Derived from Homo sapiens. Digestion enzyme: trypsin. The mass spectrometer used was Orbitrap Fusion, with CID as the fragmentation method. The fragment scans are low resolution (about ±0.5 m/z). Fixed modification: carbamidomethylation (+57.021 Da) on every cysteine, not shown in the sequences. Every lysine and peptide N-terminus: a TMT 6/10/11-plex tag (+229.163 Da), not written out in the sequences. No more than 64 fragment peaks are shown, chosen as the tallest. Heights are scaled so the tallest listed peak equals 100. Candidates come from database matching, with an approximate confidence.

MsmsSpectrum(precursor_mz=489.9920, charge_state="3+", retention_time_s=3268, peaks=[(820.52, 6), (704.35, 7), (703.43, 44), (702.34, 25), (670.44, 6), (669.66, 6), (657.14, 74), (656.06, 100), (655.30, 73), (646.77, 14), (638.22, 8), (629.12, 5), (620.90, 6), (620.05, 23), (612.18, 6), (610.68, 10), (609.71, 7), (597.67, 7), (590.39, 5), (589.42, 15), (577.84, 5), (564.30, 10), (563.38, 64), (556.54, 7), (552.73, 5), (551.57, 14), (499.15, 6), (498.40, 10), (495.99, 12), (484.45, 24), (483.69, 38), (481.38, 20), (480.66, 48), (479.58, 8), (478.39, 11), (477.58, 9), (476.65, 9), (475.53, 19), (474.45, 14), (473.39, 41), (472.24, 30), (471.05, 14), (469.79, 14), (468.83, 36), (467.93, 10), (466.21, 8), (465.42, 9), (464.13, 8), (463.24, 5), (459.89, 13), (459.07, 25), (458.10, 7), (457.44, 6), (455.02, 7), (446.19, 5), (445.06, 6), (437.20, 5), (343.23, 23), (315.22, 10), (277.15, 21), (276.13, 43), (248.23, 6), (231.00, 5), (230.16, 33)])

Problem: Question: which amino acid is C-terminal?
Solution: K = lysine.

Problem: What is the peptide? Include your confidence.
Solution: LHASKPK (probable)

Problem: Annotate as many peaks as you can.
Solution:
315.22,a1
343.23,b1
473.39,y2
474.45,y2 M+1
480.66,b2
498.40,b5++
551.57,b3
552.73,b3 M+1
563.38,y6++

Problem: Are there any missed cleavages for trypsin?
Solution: No, none.

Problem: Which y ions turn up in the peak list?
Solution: y2 and y6.

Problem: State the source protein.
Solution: E3 ubiquitin-protein ligase UBR4 (UBR4, Q5T4S7), residues 2632 to 2638.